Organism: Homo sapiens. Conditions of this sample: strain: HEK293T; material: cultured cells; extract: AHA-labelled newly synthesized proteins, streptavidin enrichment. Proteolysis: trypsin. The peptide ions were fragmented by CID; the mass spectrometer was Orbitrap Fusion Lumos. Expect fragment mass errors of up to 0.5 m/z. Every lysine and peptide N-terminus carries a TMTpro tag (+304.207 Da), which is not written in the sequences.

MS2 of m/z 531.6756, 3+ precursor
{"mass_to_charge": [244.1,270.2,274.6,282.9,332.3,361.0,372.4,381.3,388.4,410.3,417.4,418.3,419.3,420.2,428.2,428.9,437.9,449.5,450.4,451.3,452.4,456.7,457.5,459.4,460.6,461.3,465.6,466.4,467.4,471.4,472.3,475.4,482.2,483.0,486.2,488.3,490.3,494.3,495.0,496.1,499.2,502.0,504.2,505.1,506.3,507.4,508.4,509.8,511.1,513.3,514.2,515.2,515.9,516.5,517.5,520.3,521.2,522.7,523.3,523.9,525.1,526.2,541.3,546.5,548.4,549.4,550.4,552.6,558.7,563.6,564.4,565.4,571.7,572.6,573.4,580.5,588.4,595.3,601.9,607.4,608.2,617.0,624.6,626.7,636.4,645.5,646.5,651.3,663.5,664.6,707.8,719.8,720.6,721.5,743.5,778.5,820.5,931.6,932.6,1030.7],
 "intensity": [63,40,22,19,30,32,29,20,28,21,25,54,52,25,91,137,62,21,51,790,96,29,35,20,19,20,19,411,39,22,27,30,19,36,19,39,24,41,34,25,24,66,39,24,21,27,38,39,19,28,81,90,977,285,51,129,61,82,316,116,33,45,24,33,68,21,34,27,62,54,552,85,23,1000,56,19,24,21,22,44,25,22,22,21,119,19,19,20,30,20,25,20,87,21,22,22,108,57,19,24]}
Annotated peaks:
451.3 → y1 +K
418.3 → b1 +I
931.6 → b6
466.4 → b6^2
515.2 → b7^2 +P
452.4 → y1 iso1
932.6 → b6 iso1
Best match: IVLSTLPNK (60%); none of these (40%)